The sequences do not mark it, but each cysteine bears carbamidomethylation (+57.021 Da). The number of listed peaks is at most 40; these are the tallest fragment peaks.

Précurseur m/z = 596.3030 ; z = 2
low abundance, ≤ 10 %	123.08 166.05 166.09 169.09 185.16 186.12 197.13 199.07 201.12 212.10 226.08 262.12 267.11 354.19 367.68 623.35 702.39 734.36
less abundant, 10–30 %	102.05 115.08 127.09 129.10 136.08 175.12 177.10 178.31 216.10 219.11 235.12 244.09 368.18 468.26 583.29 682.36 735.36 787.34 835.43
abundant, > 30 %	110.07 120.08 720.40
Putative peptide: NEIDPSLTFR (confident, 99%)
PTMs: none
Calculated mass: 1190.5932 Da
Mass error: -1.4 ppm
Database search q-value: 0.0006
Organism: Scylla paramamosain
Residues the ladder does not order: N1-E2, S6-F9
Annotated peaks: 175.12 (y1), 623.35 (y5), 720.40 (y6), 835.43 (y7), 244.09 (b2), 702.39 (y6-H2O), 226.08 (b2-H2O), 216.10 (a2), 201.12 (int. SL), 102.05 (E immonium), 120.08 (F immonium)

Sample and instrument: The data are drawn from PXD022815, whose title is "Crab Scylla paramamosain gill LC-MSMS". Biological source: Scylla paramamosain. Proteolytic enzyme: trypsin. The instrument was Orbitrap Fusion Lumos, and the fragmentation method was HCD.